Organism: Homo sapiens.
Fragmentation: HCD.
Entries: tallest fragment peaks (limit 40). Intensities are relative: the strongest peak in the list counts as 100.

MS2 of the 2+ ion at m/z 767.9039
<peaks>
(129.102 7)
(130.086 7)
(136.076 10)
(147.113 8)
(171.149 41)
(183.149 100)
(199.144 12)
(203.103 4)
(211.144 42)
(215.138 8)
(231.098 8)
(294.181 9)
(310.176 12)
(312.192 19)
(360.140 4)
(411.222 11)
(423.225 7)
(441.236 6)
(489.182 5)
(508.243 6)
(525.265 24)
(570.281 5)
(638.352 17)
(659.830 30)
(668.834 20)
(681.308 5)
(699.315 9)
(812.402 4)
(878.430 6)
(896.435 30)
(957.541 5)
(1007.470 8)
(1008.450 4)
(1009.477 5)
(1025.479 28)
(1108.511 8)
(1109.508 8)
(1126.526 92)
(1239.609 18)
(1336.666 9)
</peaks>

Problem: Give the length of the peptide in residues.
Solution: 13 residues long.

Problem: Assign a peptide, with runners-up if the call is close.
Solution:
* VVPLTEEEINTYK (prob. 99%)

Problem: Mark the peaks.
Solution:
* 129.102 = y1-H2O
* 130.086 = y1-NH3
* 136.076 = Y immonium
* 147.113 = y1
* 171.149 = a2
* 183.149 = int(PL-CO)
* 199.144 = b2
* 203.103 = int(TE-CO)
* 211.144 = int(PL)
* 215.138 = int(LT)
* 231.098 = int(TE)
* 294.181 = int(PLT-H2O)
* 310.176 = y2
* 312.192 = int(PLT)
* 360.140 = int(TEE)
* 411.222 = y3
* 441.236 = int(PLTE)
* 489.182 = int(TEEE)
* 508.243 = y4-NH3
* 525.265 = y4
* 570.281 = int(PLTEE)
* 638.352 = y5
* 659.830 = y11-H2O^2
* 668.834 = y11^2
* 699.315 = int(PLTEEE)
* 878.430 = y7-H2O
* 896.435 = y7
* 1007.470 = y8-H2O
* 1008.450 = y8-NH3
* 1025.479 = y8
* 1108.511 = y9-H2O
* 1109.508 = y9-NH3
* 1126.526 = y9
* 1239.609 = y10
* 1336.666 = y11

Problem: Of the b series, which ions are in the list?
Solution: b2.

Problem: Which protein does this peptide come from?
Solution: Beta-Ala-His dipeptidase (CNDP1, Q96KN2), residues 299 to 311.

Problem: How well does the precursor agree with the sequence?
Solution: The error is +0.4 ppm relative to the theoretical m/z of 767.9036.

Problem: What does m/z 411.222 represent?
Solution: The peak at m/z 411.222 is the ion y3, which here means the last 3 residues (TYK), charge 1+.